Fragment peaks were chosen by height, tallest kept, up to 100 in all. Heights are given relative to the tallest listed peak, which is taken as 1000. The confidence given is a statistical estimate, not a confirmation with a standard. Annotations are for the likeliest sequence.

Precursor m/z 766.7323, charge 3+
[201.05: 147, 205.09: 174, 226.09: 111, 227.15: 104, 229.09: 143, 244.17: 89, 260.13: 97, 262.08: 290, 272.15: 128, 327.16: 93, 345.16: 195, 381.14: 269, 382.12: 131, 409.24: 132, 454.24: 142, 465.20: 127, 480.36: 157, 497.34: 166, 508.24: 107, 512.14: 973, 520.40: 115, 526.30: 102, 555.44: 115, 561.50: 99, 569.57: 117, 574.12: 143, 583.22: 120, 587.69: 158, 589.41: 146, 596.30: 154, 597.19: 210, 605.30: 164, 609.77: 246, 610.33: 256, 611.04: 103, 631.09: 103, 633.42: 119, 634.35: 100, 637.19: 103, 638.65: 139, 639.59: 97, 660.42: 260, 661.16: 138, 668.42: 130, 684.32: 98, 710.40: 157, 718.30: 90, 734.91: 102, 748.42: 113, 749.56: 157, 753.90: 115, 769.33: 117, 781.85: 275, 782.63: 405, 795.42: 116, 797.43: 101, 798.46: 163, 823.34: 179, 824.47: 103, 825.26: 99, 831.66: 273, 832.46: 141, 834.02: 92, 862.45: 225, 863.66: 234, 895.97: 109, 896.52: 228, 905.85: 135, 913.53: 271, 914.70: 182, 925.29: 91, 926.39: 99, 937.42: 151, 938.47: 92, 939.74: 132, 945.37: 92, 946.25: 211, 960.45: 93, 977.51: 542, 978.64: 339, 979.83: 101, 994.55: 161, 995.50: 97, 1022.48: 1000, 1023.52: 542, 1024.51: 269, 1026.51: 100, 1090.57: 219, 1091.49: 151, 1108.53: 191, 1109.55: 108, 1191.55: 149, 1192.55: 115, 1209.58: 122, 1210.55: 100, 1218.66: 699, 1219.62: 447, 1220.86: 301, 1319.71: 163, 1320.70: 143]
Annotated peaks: [(205.09, "b2"), (262.08, "b3"), (272.15, "y2"), (409.24, "b4"), (497.34, "y4"), (508.24, "b5"), (512.14, "y9++"), (589.41, "b12++"), (609.77, "y11++"), (637.19, "b6"), (660.42, "y12++"), (668.42, "y6"), (718.30, "b7-H2O"), (781.85, "y15++"), (797.43, "y7"), (831.66, "y16++"), (895.97, "y17++"), (925.29, "y8"), (1022.48, "y9"), (1023.52, "y9 iso1"), (1218.66, "y11"), (1219.62, "y11 iso1"), (1319.71, "y12"), (1320.70, "y12 iso1")]
Leading candidate: GFGFVEVGSVTPVPQEGNPKPR
Reliability: near certain
Mods: none | Molecular formula: C104H160N28O31 | Calculated mass: 2297.1804 Da | Precursor error: -2.3 ppm | Neutral mass: 2297.175 Da | Order taken from the database: G1-F2, G8-V10, G17-N18, P19-K20, P21-R22

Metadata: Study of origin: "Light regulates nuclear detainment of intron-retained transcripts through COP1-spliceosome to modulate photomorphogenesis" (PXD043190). Origin (species): Arabidopsis thaliana. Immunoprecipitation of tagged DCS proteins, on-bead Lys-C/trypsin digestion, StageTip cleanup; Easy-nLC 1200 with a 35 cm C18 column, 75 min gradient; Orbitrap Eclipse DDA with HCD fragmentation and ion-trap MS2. Experimental condition: genotype: DCS6 overexpression (YFP tag); treatment: immunoprecipitation bait DCS6 (YFP tag). Cleavage enzyme: trypsin. Note that fragmentation was by HCD. MS2 resolution: low (0.5 m/z tolerance).